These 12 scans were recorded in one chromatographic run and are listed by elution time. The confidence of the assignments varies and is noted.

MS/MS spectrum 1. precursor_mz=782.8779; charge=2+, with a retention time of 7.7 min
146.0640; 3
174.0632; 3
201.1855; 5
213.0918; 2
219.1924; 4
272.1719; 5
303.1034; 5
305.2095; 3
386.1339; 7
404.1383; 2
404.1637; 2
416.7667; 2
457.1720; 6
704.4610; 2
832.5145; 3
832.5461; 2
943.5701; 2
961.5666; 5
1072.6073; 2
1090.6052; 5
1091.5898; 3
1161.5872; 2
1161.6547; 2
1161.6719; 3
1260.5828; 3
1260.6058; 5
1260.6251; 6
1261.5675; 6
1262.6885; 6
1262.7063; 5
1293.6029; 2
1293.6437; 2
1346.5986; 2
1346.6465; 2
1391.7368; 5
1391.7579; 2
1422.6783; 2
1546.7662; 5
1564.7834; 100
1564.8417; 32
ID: (ac)-METAEEQK(itraq8)PR - 99%
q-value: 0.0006
Precursor neutral mass: 1563.741 Da
Order taken from the database: P9-R10
Fragment matches:
| m/z | ion |
|---|---|
| 272.17 | y2 +PR |
| 704.46 | y3 +K(itraq8) |
| 832.55 | y4 +Q |
| 961.57 | y5 +E |
| 1090.61 | y6 +E |
| 1161.65 | y7 +A |
| 1262.71 | y8 +T |
| 1391.74 | y9 +E |
| 303.10 | b2 +(ac)-ME |
| 1293.64 | b8 |
| 943.57 | y5-H2O |
| 1072.61 | y6-H2O |
| 386.13 | b3-H2O |
| 457.17 | b4-H2O |
| 146.06 | a1 |

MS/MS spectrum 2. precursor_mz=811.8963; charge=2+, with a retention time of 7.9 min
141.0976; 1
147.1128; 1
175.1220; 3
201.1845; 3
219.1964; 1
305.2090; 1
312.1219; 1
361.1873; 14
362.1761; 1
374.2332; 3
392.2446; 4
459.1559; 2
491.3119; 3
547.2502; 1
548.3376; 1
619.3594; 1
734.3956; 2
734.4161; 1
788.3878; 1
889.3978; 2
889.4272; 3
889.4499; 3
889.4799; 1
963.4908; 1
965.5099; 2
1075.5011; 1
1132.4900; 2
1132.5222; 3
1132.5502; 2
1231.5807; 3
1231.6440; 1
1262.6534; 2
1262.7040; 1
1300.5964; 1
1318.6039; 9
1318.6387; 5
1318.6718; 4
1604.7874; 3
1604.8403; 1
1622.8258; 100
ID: (itraq8)-SVGADTQIADGER - 99%
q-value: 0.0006
Precursor neutral mass: 1621.778 Da
Order taken from the database: A9-D10, G11-E12
Fragment matches:
| m/z | ion |
|---|---|
| 175.12 | y1 +R |
| 361.19 | y3 +GE |
| 547.25 | y5 +AD |
| 788.39 | y7 +QI |
| 889.43 | y8 +T |
| 1075.50 | y10 +AD |
| 1132.52 | y11 +G |
| 1231.58 | y12 +V |
| 392.24 | b1 +(itraq8)-S |
| 491.31 | b2 +V |
| 548.34 | b3 +G |
| 619.36 | b4 +A |
| 734.40 | b5 +D |
| 963.49 | b7 +TQ |
| 1262.65 | b10 +IAD |
| 1622.83 | precursor |

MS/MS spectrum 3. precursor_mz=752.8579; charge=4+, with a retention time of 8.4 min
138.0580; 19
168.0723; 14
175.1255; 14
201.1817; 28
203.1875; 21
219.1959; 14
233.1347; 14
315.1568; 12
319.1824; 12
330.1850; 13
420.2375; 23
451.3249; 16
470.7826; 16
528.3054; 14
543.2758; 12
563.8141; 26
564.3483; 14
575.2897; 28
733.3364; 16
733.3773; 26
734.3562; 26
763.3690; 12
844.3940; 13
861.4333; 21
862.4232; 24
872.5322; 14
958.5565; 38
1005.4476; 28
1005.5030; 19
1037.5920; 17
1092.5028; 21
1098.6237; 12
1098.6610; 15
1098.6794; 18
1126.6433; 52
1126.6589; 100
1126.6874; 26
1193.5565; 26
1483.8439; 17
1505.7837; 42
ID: (itraq8)-RPLAESPAPPYSGSTTSGSGAGTANAGSR - 90%
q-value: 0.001
Precursor neutral mass: 3007.402 Da
Order taken from the database: R1-S6, P9-Y11, S12-T15, S17-S19, G20-T23, A24-R29
Fragment matches:
| m/z | ion |
|---|---|
| 575.29 | y6 |
| 861.43 | y10 |
| 1092.50 | y13 +SGS |
| 1193.56 | y14 +T |
| 958.56 | b6 |
| 528.31 | b7 2+ +P |
| 1126.66 | b8 +A |
| 1483.84 | b11 +PPY |
| 844.39 | y10-NH3 |
| 470.78 | b6-H2O 2+ |
| 1037.59 | b7-H2O |
| 1098.66 | a8 |

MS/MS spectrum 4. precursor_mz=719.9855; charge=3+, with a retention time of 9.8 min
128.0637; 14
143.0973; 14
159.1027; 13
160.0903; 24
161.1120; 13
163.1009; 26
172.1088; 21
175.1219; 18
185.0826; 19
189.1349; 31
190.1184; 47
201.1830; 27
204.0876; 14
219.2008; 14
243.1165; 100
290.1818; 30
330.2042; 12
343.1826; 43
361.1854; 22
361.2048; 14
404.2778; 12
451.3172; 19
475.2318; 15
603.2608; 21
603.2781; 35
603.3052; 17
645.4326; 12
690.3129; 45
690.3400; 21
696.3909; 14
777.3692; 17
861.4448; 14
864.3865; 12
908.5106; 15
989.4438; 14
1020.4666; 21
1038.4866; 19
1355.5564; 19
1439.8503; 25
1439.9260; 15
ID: (itraq8)-GADGDGSSSMEGLSGAANDR - 45%; alternatively (itraq8)-GADGDGSSSMEGISGAANDR - 45%
I/L variants: identical fragment masses.
Precursor neutral mass: 2156.935 Da
Fragment matches (first sequence):
| m/z | ion |
|---|---|
| 175.12 | y1 +R |
| 475.23 | y4 +AND |
| 603.28 | y6 +GA |
| 690.31 | y7 +S |
| 989.44 | y10 +EGL |
| 777.37 | b6 |
| 864.39 | b7 +S |
| 1355.56 | b12 |
| 1020.47 | b9-H2O |

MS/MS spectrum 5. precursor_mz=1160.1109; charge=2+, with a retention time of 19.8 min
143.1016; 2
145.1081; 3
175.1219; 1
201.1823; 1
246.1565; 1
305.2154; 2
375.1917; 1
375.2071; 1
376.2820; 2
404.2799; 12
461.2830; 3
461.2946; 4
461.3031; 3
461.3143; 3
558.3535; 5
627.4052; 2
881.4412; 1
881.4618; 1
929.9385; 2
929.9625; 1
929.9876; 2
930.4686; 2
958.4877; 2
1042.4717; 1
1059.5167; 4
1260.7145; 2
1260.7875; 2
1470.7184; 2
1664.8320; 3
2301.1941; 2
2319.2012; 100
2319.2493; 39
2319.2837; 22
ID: (itraq8)-VGPPPPPSGGLPGTLNSDEAR - 90%
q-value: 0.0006
Precursor neutral mass: 2318.207 Da
Order taken from the database: P7-L11, P12-D18
Fragment matches:
| m/z | ion |
|---|---|
| 175.12 | y1 +R |
| 246.16 | y2 +A |
| 375.19 | y3 +E |
| 1059.52 | y10 |
| 1470.72 | y15 |
| 1664.83 | y17 +PP |
| 881.44 | y18 2+ +P |
| 929.96 | y19 2+ +P |
| 958.49 | y20 2+ +G |
| 404.28 | b1 +(itraq8)-V |
| 461.30 | b2 +G |
| 558.35 | b3 +P |
| 1260.71 | b11 |
| 1042.47 | y10-NH3 |
| 376.28 | a1 |
| 305.22 | intact tag |
| 930.47 | y19 2+ isotope |

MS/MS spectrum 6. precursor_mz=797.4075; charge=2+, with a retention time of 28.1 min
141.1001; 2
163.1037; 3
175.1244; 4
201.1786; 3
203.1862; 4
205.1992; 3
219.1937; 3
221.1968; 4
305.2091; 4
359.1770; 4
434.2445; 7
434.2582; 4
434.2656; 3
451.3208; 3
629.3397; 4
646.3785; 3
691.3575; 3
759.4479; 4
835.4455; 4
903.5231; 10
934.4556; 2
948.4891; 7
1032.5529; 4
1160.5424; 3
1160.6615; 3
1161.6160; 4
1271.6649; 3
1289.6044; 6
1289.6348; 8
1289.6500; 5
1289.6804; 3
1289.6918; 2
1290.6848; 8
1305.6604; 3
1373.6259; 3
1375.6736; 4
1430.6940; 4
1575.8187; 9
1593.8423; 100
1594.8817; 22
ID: (itraq8)-EQEGSLPNFLR - 90%
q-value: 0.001
Precursor neutral mass: 1592.800 Da
Order taken from the database: G4-S5, P7-R11
Fragment matches:
| m/z | ion |
|---|---|
| 646.38 | y5 |
| 759.45 | y6 +L |
| 1032.55 | y9 +EGS |
| 434.26 | b1 +(itraq8)-E |
| 691.36 | b3 +QE |
| 948.49 | b6 +GSL |
| 629.34 | y5-NH3 |
| 1289.63 | b9-NH3 |

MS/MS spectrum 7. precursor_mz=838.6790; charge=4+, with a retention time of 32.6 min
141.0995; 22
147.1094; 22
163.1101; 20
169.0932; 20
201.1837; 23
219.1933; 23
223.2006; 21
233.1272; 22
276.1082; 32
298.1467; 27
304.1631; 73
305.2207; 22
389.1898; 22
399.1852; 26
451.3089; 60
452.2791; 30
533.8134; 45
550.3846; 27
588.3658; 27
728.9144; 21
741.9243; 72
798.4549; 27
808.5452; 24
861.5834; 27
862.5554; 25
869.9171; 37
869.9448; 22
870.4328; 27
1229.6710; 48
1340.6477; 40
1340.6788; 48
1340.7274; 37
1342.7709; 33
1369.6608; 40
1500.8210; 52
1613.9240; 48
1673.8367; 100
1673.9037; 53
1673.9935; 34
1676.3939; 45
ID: (itraq8)-K(itraq8)AEEYLGTLPAETPYSEFEHK(itraq8) - 90%
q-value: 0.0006
Precursor neutral mass: 3350.687 Da
Order taken from the database: K1-A2, G7-T8, P10-T13, P14-E19
Fragment matches:
| m/z | ion |
|---|---|
| 451.31 | y1 +K(itraq8) |
| 588.37 | y2 +H |
| 1340.68 | y8 |
| 869.94 | y12 2+ |
| 808.55 | b2 +(itraq8)-K(itraq8)A |
| 533.81 | b4 2+ +EE |
| 1229.67 | b5 +Y |
| 1342.77 | b6 +L |
| 1500.82 | b8 +GT |
| 1613.92 | b9 +L |
| 741.92 | b8-H2O 2+ |
| 798.45 | b9-H2O 2+ |
| 1676.39 | precursor 2+ |
| 399.19 | PAET internal |

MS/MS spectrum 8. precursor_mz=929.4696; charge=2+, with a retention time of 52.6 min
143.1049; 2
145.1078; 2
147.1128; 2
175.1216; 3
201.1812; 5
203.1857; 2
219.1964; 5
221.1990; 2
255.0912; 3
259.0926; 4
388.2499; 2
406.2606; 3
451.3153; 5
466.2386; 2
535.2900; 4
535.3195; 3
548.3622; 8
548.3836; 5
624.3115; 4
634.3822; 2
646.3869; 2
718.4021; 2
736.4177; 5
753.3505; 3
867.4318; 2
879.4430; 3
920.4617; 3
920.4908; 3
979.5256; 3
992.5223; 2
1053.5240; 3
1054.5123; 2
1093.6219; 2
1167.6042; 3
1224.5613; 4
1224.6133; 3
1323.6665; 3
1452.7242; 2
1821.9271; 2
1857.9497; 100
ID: (itraq8)-TEVMNLLESAGFSR - 99%
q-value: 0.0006
Precursor neutral mass: 1856.925 Da
Order taken from the database: M4-N5, S9-A10, G11-S13
Fragment matches:
| m/z | ion |
|---|---|
| 175.12 | y1 +R |
| 466.24 | y4 +GFS |
| 624.31 | y6 +SA |
| 753.35 | y7 +E |
| 979.53 | y9 +LL |
| 1224.61 | y11 +MN |
| 1323.67 | y12 +V |
| 1452.72 | y13 +E |
| 406.26 | b1 +(itraq8)-T |
| 634.38 | b3 +EV |
| 879.44 | b5 +MN |
| 992.52 | b6 +L |
| 920.49 | precursor-H2O 2+ |

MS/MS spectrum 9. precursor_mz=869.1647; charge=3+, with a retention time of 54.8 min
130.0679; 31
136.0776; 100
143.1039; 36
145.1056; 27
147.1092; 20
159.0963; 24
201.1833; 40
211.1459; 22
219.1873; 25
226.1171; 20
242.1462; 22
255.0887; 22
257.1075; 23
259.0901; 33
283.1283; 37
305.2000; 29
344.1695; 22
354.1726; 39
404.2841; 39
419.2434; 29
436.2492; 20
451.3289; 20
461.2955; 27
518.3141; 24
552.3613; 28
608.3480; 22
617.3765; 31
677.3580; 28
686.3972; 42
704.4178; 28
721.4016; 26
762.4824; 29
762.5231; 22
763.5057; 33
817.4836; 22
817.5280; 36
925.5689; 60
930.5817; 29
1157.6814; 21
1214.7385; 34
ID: (itraq8)-NVVSIILGGGPGAQLYPITK(itraq8) - 45%; alternatively (itraq8)-NVVSIILGGGPGAQLYPLTK(itraq8) - 45%
I/L variants: identical fragment masses.
Precursor neutral mass: 2604.472 Da
Fragment matches (first sequence):
| m/z | ion |
|---|---|
| 552.36 | y2 +TK(itraq8) |
| 762.48 | y4 +PI |
| 925.57 | y5 +Y |
| 518.31 | b2 +(itraq8)-NV |
| 617.38 | b3 +V |
| 704.42 | b4 +S |
| 930.58 | b6 +II |
| 1214.74 | b10 |
| 686.40 | b4-H2O |
| 226.12 | PGA internal |
| 354.17 | PGAQ internal |
| 136.08 | imm. Y |

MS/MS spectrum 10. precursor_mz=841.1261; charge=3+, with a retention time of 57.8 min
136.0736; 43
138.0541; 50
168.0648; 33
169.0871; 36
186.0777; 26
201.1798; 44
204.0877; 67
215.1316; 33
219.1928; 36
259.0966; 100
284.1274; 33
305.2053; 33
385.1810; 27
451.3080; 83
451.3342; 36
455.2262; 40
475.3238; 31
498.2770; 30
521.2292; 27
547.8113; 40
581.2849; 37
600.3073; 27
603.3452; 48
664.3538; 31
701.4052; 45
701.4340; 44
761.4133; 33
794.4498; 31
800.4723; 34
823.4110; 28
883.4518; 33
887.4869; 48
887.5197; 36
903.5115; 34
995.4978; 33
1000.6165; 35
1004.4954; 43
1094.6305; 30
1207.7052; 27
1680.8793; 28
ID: (itraq8)-GEVEYIVLSNLISVSYK(itraq8) - 90%
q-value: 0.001
Precursor neutral mass: 2520.356 Da
Order taken from the database: G1-V7, S9-L11, S15-K17
Fragment matches:
| m/z | ion |
|---|---|
| 701.41 | y3 +SYK(itraq8) |
| 800.47 | y4 +V |
| 887.52 | y5 +S |
| 1000.62 | y6 +I |
| 1094.63 | b7 |
| 1207.71 | b8 +L |
| 136.07 | imm. Y |

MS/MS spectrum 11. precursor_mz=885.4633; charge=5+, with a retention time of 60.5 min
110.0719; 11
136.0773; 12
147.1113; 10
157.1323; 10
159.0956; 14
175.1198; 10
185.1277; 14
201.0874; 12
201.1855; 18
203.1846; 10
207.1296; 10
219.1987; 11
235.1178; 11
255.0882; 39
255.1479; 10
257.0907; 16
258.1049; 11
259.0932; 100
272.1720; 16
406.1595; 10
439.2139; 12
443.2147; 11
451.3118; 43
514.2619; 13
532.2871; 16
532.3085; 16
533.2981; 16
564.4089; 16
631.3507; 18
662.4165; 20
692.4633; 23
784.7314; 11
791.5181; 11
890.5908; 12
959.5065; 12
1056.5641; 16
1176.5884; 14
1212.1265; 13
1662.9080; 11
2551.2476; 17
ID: (itraq8)-LIMHEQVTATPHLGASTMEAQEGVAIEIAEAVVGALK(itraq8) - 90%
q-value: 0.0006
Precursor neutral mass: 4422.280 Da
Order taken from the database: L1-M3, H4-Q6, V7-H12, L13-E19, E22-A31, G34-A35
Fragment matches:
| m/z | ion |
|---|---|
| 451.31 | y1 +K(itraq8) |
| 564.41 | y2 +L |
| 692.46 | y4 +GA |
| 791.52 | y5 +V |
| 890.59 | y6 +V |
| 662.42 | b3 +(itraq8)-LIM |
| 1056.56 | b6 +HEQ |
| 1662.91 | b12 |
| 1176.59 | b19 2+ |
| 784.73 | b19 3+ |
| 1212.13 | b20 2+ +A |
| 2551.25 | b21 +Q |
| 110.07 | imm. H |

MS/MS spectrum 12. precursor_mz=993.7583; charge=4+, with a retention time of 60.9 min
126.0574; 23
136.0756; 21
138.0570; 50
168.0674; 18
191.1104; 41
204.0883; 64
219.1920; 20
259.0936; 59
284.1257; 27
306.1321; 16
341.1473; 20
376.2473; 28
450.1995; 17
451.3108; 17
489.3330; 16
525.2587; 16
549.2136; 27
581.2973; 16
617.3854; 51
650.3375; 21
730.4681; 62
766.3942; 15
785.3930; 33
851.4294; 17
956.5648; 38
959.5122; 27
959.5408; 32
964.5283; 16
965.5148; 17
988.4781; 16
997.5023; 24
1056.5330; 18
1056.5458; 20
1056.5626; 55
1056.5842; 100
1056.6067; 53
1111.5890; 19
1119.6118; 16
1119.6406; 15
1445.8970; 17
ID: (itraq8)-ALQLPEYPDQSSVDQVLHTLETFPPIVFAGEAR - 90%
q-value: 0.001
Precursor neutral mass: 3971.004 Da
Order taken from the database: P5-E6, P8-F23, P25-V27, F28-R33
Fragment matches:
| m/z | ion |
|---|---|
| 650.34 | y6 |
| 959.54 | y9 +PIV |
| 1056.58 | y10 +P |
| 376.25 | b1 +(itraq8)-A |
| 489.33 | b2 +L |
| 617.39 | b3 +Q |
| 730.47 | b4 +L |
| 956.56 | b6 +PE |
| 1119.64 | b7 +Y |
| 1111.59 | y20-H2O 2+ |
| 341.15 | PDQ internal |
| 136.08 | imm. Y |

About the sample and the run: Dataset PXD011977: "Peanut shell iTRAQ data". Organism(s): Arachis hypogaea. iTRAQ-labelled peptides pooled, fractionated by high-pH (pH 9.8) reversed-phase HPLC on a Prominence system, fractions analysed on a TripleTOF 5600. Experimental condition: run type: fraction series; material: shell; extract: high-pH reversed-phase peptide fraction; itraq channels: mixed treatment conditions. The protein sample was treated with trypsin for digestion. For these measurements the instrument was TripleTOF 5600.